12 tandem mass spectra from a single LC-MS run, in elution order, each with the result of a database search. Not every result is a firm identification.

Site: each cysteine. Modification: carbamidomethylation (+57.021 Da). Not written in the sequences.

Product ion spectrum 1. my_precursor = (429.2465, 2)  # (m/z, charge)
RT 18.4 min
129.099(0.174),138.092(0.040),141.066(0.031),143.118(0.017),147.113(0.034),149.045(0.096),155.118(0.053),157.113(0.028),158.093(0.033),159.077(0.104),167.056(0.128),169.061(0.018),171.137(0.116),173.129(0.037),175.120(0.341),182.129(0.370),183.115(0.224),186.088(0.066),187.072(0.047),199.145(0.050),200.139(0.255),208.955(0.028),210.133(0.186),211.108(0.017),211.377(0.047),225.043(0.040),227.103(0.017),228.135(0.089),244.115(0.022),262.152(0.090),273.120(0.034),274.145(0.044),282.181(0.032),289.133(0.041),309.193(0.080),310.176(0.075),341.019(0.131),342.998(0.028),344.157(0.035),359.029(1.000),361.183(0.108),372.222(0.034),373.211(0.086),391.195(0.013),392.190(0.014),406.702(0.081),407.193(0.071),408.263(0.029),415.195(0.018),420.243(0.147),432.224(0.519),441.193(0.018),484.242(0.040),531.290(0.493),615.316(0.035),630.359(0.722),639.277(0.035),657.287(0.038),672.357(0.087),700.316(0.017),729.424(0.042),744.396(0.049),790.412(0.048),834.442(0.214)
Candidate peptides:
1) QVVVAADR - 0.99
Calculated monoisotopic mass: 856.4767 Da; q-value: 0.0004; Organism: Brucella abortus
Annotated peaks: y1-NH3 158.093, internal AD-CO 159.077, y1 175.120, internal AD 187.072, internal VV 199.145, a2 200.139, b2-NH3 211.108, b2 228.135, y2-NH3 273.120, b3-H2O 309.193, b3-NH3 310.176, y3-NH3 344.157, y3 361.183, b4-H2O 408.263, y4-NH3 415.195, prec-H2O++ 420.243, y4 432.224, y5 531.290, y6 630.359, y7 729.424

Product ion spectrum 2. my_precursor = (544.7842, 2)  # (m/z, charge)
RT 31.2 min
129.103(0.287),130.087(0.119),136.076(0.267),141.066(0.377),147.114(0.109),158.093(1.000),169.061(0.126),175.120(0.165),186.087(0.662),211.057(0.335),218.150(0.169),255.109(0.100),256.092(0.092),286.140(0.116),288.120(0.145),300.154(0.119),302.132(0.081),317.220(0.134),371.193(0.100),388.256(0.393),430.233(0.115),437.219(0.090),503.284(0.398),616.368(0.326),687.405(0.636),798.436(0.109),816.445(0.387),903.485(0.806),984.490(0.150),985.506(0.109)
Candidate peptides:
1) NASEAIDAVAK - 0.99
Calculated monoisotopic mass: 1087.5510 Da; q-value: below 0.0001; Organism: Brucella abortus
Annotated peaks: y1-H2O 129.103, y1-NH3 130.087, y1 147.114, a2 158.093, b2-NH3 169.061, b2 186.087, y2 218.150, b3-H2O 255.109, b3-NH3 256.092, internal DAV 286.140, internal ASE 288.120, internal AID 300.154, y3 317.220, internal AIDA 371.193, y4 388.256, y5 503.284, y6 616.368, y7 687.405, y8-H2O 798.436, y8 816.445, y9 903.485

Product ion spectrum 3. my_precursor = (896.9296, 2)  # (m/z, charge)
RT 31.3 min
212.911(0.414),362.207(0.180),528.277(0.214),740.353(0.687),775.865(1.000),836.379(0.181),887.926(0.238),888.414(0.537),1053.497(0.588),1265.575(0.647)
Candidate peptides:
1) IEERPDLSGNEYGTGR - 0.60
2) something unlisted - 0.40
Annotated peaks: b4 528.277, b6 740.353, y14++ 775.865, prec-H2O++ 887.926, prec-NH3++ 888.414, y10 1053.497, y12 1265.575

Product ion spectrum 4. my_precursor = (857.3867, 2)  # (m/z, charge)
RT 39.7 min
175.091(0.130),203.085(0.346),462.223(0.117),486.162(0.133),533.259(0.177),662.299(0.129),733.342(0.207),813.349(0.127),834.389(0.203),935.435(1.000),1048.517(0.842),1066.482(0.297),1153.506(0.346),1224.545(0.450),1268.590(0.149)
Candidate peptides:
1) MAENGYITTAEAEDAK - 0.99
Calculated monoisotopic mass: 1712.7563 Da; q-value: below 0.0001; Organism: Brucella abortus
Annotated peaks: a2 175.091, b2 203.085, y4 462.223, b5-NH3 486.162, y5 533.259, y6 662.299, y7 733.342, y8 834.389, y9 935.435, y10 1048.517, y12 1268.590

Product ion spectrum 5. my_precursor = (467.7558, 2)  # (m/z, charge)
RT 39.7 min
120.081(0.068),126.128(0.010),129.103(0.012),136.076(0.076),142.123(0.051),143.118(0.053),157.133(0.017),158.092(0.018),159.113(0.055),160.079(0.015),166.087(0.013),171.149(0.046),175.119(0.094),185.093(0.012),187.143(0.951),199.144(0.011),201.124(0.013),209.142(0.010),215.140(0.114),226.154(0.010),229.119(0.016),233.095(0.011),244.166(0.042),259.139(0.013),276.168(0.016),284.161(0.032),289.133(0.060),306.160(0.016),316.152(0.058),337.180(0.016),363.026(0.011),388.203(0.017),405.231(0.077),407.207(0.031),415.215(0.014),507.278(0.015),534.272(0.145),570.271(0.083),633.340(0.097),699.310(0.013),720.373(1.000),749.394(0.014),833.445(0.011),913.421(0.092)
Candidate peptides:
1) TISVEVMR - 0.99
Calculated monoisotopic mass: 933.4954 Da; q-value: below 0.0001; Organism: Brucella abortus
Annotated peaks: y1-NH3 158.092, y1 175.119, a2 187.143, internal IS 201.124, b2 215.140, internal VE 229.119, b3-H2O 284.161, y2-NH3 289.133, y2 306.160, internal SVE 316.152, y3-NH3 388.203, y3 405.231, y4 534.272, y5 633.340, y6 720.373

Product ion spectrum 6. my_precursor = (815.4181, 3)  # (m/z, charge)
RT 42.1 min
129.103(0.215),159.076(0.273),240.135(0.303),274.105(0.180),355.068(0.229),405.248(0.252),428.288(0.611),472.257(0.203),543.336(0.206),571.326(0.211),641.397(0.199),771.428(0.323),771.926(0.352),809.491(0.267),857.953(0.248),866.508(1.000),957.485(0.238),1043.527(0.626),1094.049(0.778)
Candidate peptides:
1) ASVTGDTVGDPYKDTAGPAVNPAIK - 0.90
Calculated monoisotopic mass: 2443.2231 Da; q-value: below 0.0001; Organism: Brucella abortus
Annotated peaks: y1-H2O 129.103, b2 159.076, b3-H2O 240.135, internal TGD 274.105, y8++ 405.248, y4 428.288, y6 641.397, y15++ 771.428, y15++ isotope 771.926, y8 809.491, y9 866.508, y21++ 1043.527, y22++ 1094.049

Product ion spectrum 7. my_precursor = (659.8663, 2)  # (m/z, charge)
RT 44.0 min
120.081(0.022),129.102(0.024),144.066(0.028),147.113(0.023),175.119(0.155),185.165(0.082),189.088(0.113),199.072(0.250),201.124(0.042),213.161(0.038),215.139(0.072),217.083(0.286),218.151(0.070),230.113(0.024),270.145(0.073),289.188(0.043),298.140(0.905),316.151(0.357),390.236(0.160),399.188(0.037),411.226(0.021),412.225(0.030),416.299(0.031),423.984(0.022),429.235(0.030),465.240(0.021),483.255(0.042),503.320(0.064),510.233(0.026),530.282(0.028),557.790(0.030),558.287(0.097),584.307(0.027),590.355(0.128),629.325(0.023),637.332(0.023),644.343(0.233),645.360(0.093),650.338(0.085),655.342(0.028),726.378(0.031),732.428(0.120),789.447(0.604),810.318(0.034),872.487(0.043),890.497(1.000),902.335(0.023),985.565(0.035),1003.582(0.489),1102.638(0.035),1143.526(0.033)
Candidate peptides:
1) DTVITGAASLTAAK - 0.99
Calculated monoisotopic mass: 1317.7140 Da; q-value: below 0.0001; Organism: Brucella abortus
Annotated peaks: y1-H2O 129.102, y1 147.113, internal VI-CO 185.165, a2 189.088, b2-H2O 199.072, y2-NH3 201.124, internal VI 213.161, internal IT 215.139, b2 217.083, y2 218.151, internal TGA 230.113, y3 289.188, b3-H2O 298.140, b3 316.151, y4 390.236, b4-H2O 411.226, b4 429.235, y5 503.320, b5 530.282, y6 590.355, y8 732.428, y9 789.447, y10-H2O 872.487, y10 890.497, y11-H2O 985.565, y11 1003.582

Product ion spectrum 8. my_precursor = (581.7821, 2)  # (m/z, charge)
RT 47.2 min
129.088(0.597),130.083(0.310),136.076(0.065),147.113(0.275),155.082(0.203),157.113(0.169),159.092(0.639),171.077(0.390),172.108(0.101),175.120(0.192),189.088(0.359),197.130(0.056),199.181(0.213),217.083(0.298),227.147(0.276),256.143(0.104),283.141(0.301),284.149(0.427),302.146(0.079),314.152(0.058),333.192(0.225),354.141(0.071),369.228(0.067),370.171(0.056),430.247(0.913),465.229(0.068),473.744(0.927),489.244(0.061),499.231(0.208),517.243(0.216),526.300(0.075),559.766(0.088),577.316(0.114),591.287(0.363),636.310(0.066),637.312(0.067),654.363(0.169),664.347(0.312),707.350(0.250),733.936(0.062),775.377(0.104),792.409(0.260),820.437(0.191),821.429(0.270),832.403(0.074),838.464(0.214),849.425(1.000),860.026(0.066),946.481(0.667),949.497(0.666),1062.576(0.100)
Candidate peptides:
1) TDPGQSFPWK - 0.99
Calculated monoisotopic mass: 1161.5455 Da; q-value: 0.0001; Organism: Brucella abortus
Annotated peaks: y1 147.113, internal PG 155.082, imm. W 159.092, a2 189.088, b2 217.083, internal PGQ 283.141, y2 333.192, internal PGQS 370.171, y3 430.247, y8-NH3++ 465.229, y8++ 473.744, internal PGQSF 517.243, y4 577.316, y5 664.347, y6-NH3 775.377, y6 792.409, y7-NH3 832.403, y7 849.425, y8 946.481

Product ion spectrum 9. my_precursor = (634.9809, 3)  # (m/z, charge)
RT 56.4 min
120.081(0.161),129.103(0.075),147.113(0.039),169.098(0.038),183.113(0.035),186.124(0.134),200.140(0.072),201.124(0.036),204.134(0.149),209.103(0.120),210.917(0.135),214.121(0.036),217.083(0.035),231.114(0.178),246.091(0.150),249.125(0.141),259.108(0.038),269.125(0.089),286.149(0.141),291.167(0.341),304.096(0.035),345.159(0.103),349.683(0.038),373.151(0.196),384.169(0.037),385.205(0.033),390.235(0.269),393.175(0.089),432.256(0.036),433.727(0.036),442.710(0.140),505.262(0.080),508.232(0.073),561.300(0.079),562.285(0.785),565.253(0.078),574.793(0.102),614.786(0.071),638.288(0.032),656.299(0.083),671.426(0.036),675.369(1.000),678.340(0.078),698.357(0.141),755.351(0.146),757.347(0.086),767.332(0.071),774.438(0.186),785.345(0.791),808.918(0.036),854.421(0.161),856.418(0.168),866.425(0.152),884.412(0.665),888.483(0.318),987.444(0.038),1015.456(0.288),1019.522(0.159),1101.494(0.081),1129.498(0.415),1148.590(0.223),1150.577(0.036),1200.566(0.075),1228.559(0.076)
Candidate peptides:
1) ERPGESEVMNVIGDVSGK - 0.99
Calculated monoisotopic mass: 1901.9153 Da; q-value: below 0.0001; Organism: Brucella abortus
Annotated peaks: y1-H2O 129.103, y1 147.113, y2-H2O 186.124, y2 204.134, internal NV 214.121, internal ES 217.083, internal MN 246.091, b2-NH3 269.125, b2 286.149, y3 291.167, internal VMN 345.159, b7-H2O++ 384.169, y4 390.235, b7++ 393.175, b8++ 442.710, y5 505.262, b9++ 508.232, y6 562.285, b10++ 565.253, b11++ 614.786, b6-H2O 638.288, b6 656.299, y7 675.369, b14++ 757.347, b7-H2O 767.332, y8 774.438, b7 785.345, a8 856.418, b8 884.412, y9 888.483, b9 1015.456, y10 1019.522, a10 1101.494, b10 1129.498, a11 1200.566, b11 1228.559

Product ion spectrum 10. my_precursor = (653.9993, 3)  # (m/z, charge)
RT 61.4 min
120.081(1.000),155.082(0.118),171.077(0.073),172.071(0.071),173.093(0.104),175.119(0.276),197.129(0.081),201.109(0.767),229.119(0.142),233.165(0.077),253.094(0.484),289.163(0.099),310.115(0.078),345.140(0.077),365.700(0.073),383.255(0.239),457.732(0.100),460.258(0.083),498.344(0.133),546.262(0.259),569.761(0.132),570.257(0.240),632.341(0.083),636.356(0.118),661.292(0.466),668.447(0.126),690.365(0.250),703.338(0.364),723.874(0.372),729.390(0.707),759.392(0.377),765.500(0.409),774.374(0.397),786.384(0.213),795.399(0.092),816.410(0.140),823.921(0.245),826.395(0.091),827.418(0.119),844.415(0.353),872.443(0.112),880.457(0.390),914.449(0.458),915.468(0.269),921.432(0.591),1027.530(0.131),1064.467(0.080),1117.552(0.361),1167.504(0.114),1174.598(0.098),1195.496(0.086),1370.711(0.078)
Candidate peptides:
1) DHGLSYLFISHDMAVVR - 0.99
Calculated monoisotopic mass: 1958.9673 Da; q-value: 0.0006; Organism: Brucella abortus
Annotated peaks: imm. F 120.081, y1 175.119, b2 253.094, b3 310.115, y8++ 457.732, y6 690.365, b7 786.384, y7 827.418, y8 914.449, y9 1027.530, y10 1174.598

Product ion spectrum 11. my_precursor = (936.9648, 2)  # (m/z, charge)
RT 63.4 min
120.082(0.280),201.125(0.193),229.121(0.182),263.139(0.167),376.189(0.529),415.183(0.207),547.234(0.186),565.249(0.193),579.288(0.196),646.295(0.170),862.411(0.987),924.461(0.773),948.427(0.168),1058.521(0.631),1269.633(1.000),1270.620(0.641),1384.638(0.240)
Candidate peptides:
1) DIFIDPNPVPADGFAER - 0.90
Calculated monoisotopic mass: 1871.9054 Da; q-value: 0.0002; Organism: Brucella abortus
Annotated peaks: imm. F 120.082, a2 201.125, b2 229.121, b3 376.189, y5 579.288, y8 862.411, y10 1058.521, y12 1269.633, y13 1384.638

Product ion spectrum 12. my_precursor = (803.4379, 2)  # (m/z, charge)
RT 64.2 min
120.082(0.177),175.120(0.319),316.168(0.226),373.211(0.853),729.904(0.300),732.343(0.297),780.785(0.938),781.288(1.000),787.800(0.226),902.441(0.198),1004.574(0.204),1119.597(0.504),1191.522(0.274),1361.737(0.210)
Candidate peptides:
1) FPNKDLDDFIILR - 0.90
Calculated monoisotopic mass: 1604.8562 Da; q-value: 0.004; Organism: Brucella abortus
Annotated peaks: imm. F 120.082, y1 175.120, y12++ 729.904, y8 1004.574, y9 1119.597, y11 1361.737

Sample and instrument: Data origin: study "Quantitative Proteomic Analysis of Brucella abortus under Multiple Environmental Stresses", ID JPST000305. Sampled organism(s): Brucella abortus. The peptides come from proteins digested with trypsin. Spectra were acquired on Q Exactive.